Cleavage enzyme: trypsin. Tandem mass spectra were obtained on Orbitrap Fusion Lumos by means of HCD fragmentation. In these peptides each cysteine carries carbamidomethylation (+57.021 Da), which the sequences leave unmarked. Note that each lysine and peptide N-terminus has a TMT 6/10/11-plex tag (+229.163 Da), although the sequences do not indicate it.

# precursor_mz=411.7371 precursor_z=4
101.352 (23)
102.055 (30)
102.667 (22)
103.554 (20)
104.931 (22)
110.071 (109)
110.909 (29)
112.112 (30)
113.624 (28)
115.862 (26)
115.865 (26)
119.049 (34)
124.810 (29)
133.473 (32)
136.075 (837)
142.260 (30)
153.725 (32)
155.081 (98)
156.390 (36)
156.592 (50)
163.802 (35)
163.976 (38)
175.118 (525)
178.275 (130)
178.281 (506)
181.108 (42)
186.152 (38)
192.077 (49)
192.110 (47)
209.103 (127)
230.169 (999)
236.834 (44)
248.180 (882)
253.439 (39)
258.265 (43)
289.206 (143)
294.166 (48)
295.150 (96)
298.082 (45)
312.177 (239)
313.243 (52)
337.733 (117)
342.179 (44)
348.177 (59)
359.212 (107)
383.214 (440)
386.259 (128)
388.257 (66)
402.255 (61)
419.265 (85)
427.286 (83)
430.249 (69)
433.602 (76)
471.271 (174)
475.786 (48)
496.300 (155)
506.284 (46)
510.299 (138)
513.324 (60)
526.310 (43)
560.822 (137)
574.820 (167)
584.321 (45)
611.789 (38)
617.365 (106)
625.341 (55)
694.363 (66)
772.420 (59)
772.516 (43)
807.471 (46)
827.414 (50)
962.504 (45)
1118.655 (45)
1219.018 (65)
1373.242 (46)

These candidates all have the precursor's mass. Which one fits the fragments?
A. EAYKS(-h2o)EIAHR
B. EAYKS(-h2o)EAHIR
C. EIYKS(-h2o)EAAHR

The answer is EAYKS(-h2o)EIAHR, option A.

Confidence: 90%
What each peak is: 175.12 = y1 | 312.18 = y2 | 156.59 = y2++ | 383.21 = y3 | 192.11 = y3++ | 496.30 = y4 | 625.34 = y5 | 694.36 = y6 | 526.31 = y7++ | 359.21 = b1 | 430.25 = b2 | 475.79 = b4++ | 510.30 = b5++ | 574.82 = b6++ | 294.17 = y2-H2O | 295.15 = y2-NH3 | 402.26 = a2 | 102.06 = imm(E) | 110.07 = imm(H) | 136.08 = imm(Y) | 230.17 = tag ion